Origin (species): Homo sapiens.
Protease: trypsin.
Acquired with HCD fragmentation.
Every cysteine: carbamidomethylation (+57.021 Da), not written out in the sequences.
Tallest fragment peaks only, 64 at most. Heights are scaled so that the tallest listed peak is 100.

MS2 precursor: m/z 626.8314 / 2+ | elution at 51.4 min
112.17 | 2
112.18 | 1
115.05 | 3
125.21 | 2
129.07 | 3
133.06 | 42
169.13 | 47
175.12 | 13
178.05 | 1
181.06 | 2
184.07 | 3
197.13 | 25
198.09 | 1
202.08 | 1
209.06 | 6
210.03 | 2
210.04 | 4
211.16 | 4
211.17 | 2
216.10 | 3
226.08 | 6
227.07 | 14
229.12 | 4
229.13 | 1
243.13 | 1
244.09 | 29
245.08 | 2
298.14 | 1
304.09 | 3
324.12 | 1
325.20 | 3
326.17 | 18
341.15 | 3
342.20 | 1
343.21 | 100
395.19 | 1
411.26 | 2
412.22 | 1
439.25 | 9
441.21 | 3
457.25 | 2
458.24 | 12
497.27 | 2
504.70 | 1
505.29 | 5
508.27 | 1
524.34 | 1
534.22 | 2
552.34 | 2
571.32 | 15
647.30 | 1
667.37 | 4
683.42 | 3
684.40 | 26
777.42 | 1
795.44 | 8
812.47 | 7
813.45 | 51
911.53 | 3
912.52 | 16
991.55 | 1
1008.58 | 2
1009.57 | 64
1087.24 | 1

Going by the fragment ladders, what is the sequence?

With a charge of 2+, the precursor at m/z 626.8314 amounts to 1251.648 Da as a neutral molecule.

The y ladder begins at 19.018 (water plus a proton) and is read from the C-terminus:
y1 175.12: +156.10 = R
y3 343.21: +168.09 = a gap (could be A + P, in either order)
y4 458.24: +115.03 = tentatively D
y5 571.32: +113.08 = L/I
y6 684.40: +113.08 = L/I
y7 813.45: +129.05 = E
y8 912.52: +99.07 = V
y9 1009.57: +97.05 = P
Taking the last y ion from MH+ leaves 243.09 = a gap (could be D + Q, or E + N, or G + W, in either order)

From the N-terminus, the b series, with one proton (1.007) as its origin:
b2 244.09: +243.08 = a gap (could be D + Q, or E + N, or G + W, in either order)
b3 341.15: +97.06 = P

These steps get as far as [243.08 Da]PVELL[115.03 Da][168.09 Da]R, leaving the gaps open. Leu and Ile weigh the same, so both are written L.

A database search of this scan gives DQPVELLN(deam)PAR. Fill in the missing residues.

DQ accounts for the 243.08 gap (calc. 243.086).
N(deam) accounts for the 115.03 gap (calc. 115.027).
PA accounts for the 168.09 gap (calc. 168.090).
Its calculated mass is 1251.646 Da, and the precursor gives 1251.648.

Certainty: high
What each peak is: 169.13 -> int PV-CO, 175.12 -> y1, 197.13 -> int PV, 216.10 -> a2, 226.08 -> b2-H2O, 227.07 -> b2-NH3, 229.12 -> int VE, 229.13 -> y2-NH3, 243.13 -> int EL, 244.09 -> b2, 324.12 -> b3-NH3, 325.20 -> y3-H2O, 326.17 -> int PVE, 341.15 -> b3, 342.20 -> int VEL, 343.21 -> y3, 439.25 -> int PVEL, 441.21 -> y4-NH3, 458.24 -> y4, 505.29 -> y9²⁺, 552.34 -> int PVELL, 571.32 -> y5, 667.37 -> int PVELLN(deam), 684.40 -> y6, 777.42 -> b7-H2O, 813.45 -> y7, 912.52 -> y8, 991.55 -> y9-H2O, 1009.57 -> y9